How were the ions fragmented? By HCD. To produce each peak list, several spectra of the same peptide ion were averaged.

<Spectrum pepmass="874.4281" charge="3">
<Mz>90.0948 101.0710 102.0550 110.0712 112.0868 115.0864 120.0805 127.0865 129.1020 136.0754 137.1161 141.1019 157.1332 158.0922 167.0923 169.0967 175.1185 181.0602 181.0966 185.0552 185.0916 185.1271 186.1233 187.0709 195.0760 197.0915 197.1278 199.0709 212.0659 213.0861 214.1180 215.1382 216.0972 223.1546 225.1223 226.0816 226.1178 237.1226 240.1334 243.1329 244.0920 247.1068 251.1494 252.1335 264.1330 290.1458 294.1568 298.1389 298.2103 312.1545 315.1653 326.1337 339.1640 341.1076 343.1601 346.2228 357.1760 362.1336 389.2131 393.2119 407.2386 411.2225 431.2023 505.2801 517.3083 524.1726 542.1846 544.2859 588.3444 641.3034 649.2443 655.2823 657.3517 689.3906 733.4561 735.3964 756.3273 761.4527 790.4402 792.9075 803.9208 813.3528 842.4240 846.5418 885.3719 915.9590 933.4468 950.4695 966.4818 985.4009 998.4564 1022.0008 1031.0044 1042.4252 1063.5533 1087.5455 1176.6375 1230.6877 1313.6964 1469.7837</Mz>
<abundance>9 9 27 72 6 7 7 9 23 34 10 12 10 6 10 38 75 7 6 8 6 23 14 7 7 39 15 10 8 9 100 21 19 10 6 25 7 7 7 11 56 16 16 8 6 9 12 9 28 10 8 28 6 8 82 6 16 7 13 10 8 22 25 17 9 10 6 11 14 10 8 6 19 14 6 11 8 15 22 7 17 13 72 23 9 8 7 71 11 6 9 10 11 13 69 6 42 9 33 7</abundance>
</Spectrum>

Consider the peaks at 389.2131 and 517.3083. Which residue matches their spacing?
Subtraction gives 128.0952, which matches the residue mass of lysine (K) (128.0950).

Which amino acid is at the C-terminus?
Arginine, R.

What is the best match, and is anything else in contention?
VNEIETYM(cam)DGVHLIC(cam)TTAKVDR - fairly high, 85% / VNEIE(cam)TYMDGVHLIC(cam)TTAKVDR - very low, 10%
The peaks do not settle the modification site.

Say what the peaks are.
175.1185,y1
290.1458,y2
389.2131,y3
517.3083,y4
588.3444,y5
689.3906,y6
790.4402,y7
950.4695,y8
1063.5533,y9
1176.6375,y10
1313.6964,y11
657.3517,y11++
1469.7837,y13
735.3964,y13++
792.9075,y14++
214.1180,b2
343.1601,b3
158.0922,y1-NH3
933.4468,y8-NH3
197.0915,b2-NH3
326.1337,b3-NH3
186.1233,a2
315.1653,a3
215.1382,int. EI-CO
216.0972,int. NE-CO
223.1546,int. HL-CO
225.1223,int. EI-H2O
226.0816,int. NE-H2O
243.1329,int. EI
244.0920,int. NE
251.1494,int. HL
294.1568,int. GVH
339.1640,int. NEI-H2O
357.1760,int. NEI
407.2386,int. GVHL
524.1726,int. YM(cam)DG
102.0550,imm. E
110.0712,imm. H
112.0868,imm. R-NH3
136.0754,imm. Y

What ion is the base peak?
The peak at m/z 214.1180 is the ion b2, which here means the first 2 residues (VN), charge 1+.